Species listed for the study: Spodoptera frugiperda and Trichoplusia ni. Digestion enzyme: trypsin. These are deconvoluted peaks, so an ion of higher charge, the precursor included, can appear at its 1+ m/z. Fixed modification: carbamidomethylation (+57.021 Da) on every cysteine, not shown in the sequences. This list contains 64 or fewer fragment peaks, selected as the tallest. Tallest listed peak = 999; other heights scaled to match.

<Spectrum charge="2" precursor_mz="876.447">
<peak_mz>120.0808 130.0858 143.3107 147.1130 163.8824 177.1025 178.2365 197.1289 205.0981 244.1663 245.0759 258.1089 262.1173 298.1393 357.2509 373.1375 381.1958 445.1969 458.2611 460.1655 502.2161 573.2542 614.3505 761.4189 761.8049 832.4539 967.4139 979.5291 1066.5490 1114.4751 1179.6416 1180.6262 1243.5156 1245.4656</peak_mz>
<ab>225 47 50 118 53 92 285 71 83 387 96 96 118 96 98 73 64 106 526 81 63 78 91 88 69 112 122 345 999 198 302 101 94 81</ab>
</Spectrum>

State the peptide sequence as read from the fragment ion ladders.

In neutral form, the 2+ precursor at m/z 876.447 has a mass of 1750.879 Da.

y ions read from the C-terminal end; the starting point is water plus a proton (19.018):
y1 147.1130: +128.0952 = K
y2 244.1663: +97.0533 = P
y3 357.2509: +113.0846 = L/I
y5 614.3505: +257.0996 = maybe A + W, or C(+57.02) + P, or E + Q; order not shown
y6 761.4189: +147.0684 = F
y7 832.4539: +71.0350 = A
y8 979.5291: +147.0752 = F
y9 1066.5490: +87.0199 = S
y10 1179.6416: +113.0926 = L/I
Taking the last y ion from MH+ leaves 572.25 = an unread stretch

The b series is read from the N-terminus and starts from a proton (1.007):
b? 445.1969: +444.1896 = an unread stretch
b? 573.2542: +128.0573 = Q

That gives {444.1896}QLSFAF{257.0996}LPK; these steps do not settle the rest. Read L as L or I.

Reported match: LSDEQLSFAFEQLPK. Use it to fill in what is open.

The gap of 444.1896 is LSDE, calculated 444.186.
The gap of 257.0996 is EQ, calculated 257.101.
Total: 1750.878 Da calculated, 1750.879 Da from the precursor.

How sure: 99%
Peak assignments:
120.0808: imm. F
130.0858: y1-NH3
147.1130: y1
244.1663: y2
245.0759: int(DE)
258.1089: int(EQ)
298.1393: b3-H2O
357.2509: y3
373.1375: int(DEQ)
445.1969: b4
460.1655: int(SDEQ)
573.2542: b5
614.3505: y5
761.4189: y6
832.4539: y7
979.5291: y8
1066.5490: y9
1179.6416: y10